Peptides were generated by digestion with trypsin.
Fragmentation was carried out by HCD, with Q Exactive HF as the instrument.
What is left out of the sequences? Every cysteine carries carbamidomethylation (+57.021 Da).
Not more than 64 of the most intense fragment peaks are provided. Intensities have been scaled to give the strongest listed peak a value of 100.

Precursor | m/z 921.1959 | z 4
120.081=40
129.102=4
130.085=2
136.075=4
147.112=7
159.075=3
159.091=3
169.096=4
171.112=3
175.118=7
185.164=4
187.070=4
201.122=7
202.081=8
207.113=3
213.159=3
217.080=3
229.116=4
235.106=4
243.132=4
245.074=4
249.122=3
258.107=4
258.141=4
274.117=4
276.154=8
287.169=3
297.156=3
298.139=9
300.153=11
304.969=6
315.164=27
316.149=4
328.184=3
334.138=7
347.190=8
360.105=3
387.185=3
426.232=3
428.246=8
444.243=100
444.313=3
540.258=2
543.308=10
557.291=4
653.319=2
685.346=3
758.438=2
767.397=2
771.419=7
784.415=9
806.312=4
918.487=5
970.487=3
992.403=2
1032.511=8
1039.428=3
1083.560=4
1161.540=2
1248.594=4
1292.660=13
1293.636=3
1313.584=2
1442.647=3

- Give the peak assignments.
  147.112: y1, 276.154: y2, 347.190: y3, 444.243: y4, 543.308: y5, 771.419: y7, 918.487: y8, 1248.594: y11, 202.081: b2, 315.164: b3, 428.246: b4, 557.291: b5, 685.346: b6, 784.415: b7, 970.487: b9, 1083.560: b10, 1442.647: b13, 129.102: y1-H2O, 130.085: y1-NH3, 258.141: y2-H2O, 426.232: y4-H2O, 297.156: b3-H2O, 298.139: b3-NH3, 540.258: b5-NH3, 767.397: b7-NH3, 287.169: a3, 159.075: internal AD-CO, 169.096: internal PA, 171.112: internal VA, 185.164: internal LV-CO, 187.070: internal AD, 201.122: internal SL, 207.113: internal FS-CO, 213.159: internal LV, 217.080: internal SE, 229.116: internal DL, 235.106: internal FS, 243.132: internal IE, 245.074: internal DE, 258.107: internal EQ, 300.153: internal ADL, 328.184: internal DLV, 334.138: internal FAD, 120.081: F immonium

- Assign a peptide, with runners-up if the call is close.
  NSLIEQVADLDDEFADLVLGEFSENFDLVPAEK (near certain, 99%)

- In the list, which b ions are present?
  b2, b3, b4, b5, b6, b7, b9, b10 and b13.

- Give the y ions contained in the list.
  y1, y2, y3, y4, y5, y7, y8 and y11.

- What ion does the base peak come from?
  The m/z 444.243 peak is y4, meaning the last 4 residues (PAEK), charge 1+.